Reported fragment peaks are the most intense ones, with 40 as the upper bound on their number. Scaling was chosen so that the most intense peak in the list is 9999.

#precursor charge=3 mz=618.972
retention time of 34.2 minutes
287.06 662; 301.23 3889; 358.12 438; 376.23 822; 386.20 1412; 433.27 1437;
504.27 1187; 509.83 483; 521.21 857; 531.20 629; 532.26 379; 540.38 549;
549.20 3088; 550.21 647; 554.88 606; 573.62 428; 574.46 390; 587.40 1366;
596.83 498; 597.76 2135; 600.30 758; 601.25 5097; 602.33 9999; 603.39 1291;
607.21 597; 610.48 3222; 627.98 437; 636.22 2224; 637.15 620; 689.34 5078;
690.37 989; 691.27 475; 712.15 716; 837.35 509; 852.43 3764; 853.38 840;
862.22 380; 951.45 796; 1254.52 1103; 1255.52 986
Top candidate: TQASSSFQDSSQPAGK(+229.16)
Match confidence: 99%
Runners-up: none
Chemical formula: C74[13C]4H124N21[15N]O30
Intensity explained: 27%
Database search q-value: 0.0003
Protein match: 28S rRNA (cytosine(4447)-C(5))-methyltransferase (NOP2, P46087)
Residues: 670-685
Protein's organism: Homo sapiens
Observed mass: 1853.894 Da
Ions assigned:
301.23 b3 or y4 2+
376.23 y1
433.27 y2
504.27 y3
509.83 y8 2+
554.88 b11-H2O 2+
601.25 y4
627.98 b12 2+
837.35 b8
1254.52 b12
1255.52 b12 isotope

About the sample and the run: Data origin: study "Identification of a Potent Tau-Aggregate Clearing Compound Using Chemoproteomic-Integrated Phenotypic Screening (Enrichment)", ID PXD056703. The sample was prepared from Homo sapiens. The sample: strain: SH-SY5Y; material: cell lysate; extract: streptavidin enrichment of probe-labelled proteins. enzyme=trypsin. The instrument in this experiment was Orbitrap Fusion Lumos; ions were fragmented by CID. MS2 resolution: low (0.5 m/z tolerance).